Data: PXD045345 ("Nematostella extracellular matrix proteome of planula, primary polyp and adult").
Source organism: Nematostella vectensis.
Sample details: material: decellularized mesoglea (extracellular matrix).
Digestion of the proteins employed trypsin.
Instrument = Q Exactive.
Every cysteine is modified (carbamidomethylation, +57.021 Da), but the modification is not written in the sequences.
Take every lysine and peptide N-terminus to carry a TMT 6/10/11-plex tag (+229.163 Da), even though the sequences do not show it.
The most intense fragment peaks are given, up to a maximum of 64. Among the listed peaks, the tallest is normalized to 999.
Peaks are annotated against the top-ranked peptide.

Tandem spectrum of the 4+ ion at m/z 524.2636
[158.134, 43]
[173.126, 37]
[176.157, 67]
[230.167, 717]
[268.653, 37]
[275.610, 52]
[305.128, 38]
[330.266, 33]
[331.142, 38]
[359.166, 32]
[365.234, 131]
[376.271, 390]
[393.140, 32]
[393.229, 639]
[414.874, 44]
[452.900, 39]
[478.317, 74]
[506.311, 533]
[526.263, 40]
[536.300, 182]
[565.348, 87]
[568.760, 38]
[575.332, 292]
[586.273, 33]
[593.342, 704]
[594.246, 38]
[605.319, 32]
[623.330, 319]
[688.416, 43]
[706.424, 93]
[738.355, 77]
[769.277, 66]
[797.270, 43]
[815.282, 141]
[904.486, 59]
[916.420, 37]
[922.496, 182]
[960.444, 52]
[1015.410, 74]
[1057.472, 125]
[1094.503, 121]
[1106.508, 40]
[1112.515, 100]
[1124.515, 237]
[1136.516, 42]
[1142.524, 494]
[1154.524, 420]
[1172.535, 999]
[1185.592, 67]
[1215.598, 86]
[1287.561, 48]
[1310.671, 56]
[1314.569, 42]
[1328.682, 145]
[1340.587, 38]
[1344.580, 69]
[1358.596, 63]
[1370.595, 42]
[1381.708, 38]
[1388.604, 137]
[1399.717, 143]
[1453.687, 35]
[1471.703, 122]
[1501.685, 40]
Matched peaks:
m/z 376.271: y1 +K
m/z 536.300: y2 +C
m/z 268.653: y2 2+
m/z 623.330: y3 +S
m/z 1172.535: y8
m/z 1287.561: y9 +D
m/z 1388.604: y10 +T
m/z 1501.685: y11 +L
m/z 393.229: b1 +Y
m/z 506.311: b2 +L
m/z 593.342: b3 +S
m/z 706.424: b4 +L
m/z 922.496: b6 +TD
m/z 1471.703: b11
m/z 605.319: y3-H2O
m/z 1057.472: y7-H2O
m/z 1154.524: y8-H2O
m/z 1370.595: y10-H2O
m/z 575.332: b3-H2O
m/z 688.416: b4-H2O
m/z 904.486: b6-H2O
m/z 1453.687: b11-H2O
m/z 365.234: a1
m/z 478.317: a2
m/z 565.348: a3
m/z 230.167: whole tag
Proposed peptide: YLSLTDPSVLDSCK, carrying a calcium ion in place of two protons (+37.947 Da) at an undetermined site
Reliability: 0.90
Alternative assignments: none